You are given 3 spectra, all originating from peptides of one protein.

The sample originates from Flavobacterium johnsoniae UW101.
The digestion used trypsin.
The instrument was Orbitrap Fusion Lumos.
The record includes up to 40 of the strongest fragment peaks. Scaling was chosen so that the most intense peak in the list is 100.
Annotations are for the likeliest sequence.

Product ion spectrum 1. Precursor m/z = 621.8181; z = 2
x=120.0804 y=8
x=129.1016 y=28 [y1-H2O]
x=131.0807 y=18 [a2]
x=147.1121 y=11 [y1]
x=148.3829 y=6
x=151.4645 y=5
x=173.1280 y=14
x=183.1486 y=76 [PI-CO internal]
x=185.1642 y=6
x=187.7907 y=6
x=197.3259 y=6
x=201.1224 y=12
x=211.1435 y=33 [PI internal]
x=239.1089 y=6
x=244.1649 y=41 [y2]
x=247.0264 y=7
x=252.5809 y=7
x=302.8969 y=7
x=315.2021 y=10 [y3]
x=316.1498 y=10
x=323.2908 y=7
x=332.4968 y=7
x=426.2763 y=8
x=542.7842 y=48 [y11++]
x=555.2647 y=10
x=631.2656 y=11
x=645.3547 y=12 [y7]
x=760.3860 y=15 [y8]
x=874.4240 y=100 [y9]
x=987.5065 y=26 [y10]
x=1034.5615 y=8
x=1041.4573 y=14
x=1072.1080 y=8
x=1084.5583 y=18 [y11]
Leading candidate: SAPINDATSAAPK
P(correct): 0.99
Alternative assignments: none close

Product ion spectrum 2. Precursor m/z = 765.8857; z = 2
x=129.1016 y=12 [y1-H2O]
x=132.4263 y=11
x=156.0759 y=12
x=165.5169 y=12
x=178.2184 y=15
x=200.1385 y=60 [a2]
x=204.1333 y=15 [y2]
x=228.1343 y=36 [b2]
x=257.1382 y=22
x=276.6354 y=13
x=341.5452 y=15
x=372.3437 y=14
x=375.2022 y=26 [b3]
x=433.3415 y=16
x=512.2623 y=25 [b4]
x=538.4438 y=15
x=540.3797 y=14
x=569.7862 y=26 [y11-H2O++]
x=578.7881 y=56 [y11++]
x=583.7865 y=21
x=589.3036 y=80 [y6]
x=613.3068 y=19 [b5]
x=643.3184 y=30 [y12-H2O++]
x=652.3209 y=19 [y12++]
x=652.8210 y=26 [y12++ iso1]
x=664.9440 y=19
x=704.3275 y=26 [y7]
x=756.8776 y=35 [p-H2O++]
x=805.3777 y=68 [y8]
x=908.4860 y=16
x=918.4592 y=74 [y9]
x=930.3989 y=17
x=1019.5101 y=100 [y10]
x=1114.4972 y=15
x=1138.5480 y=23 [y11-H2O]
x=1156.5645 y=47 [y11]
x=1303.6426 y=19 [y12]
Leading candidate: NLFHTITN(deam)GGRDGK
P(correct): 0.99
Alternative assignments: none close

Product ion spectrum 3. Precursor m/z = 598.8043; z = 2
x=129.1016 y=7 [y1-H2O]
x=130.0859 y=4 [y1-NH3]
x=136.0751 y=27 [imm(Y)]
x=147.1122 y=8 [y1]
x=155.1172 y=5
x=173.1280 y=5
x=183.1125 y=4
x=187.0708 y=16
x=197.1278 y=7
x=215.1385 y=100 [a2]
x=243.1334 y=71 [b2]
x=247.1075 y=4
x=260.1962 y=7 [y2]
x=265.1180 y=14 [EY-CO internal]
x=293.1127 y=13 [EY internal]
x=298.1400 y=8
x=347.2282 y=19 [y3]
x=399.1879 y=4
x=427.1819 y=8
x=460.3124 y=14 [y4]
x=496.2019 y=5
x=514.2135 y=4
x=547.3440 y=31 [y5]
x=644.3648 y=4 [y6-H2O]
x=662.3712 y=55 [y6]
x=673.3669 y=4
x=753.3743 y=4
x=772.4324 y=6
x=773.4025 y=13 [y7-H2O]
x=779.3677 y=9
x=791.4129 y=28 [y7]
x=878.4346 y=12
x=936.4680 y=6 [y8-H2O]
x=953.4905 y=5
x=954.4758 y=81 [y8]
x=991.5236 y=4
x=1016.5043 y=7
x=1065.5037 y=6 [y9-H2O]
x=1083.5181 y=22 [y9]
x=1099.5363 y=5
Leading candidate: LEYEN(deam)SLSLK
P(correct): 0.99
Alternative assignments: none close

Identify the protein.
Cytochrome c, class I (Fjoh_2538, A5FGW1).

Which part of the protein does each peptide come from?
LEYENSLSLK (77-86), NLFHTITNGGRDGK (236-249), SAPINDATSAAPK (293-305).

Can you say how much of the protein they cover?
37 of 313 residues, which is 12%.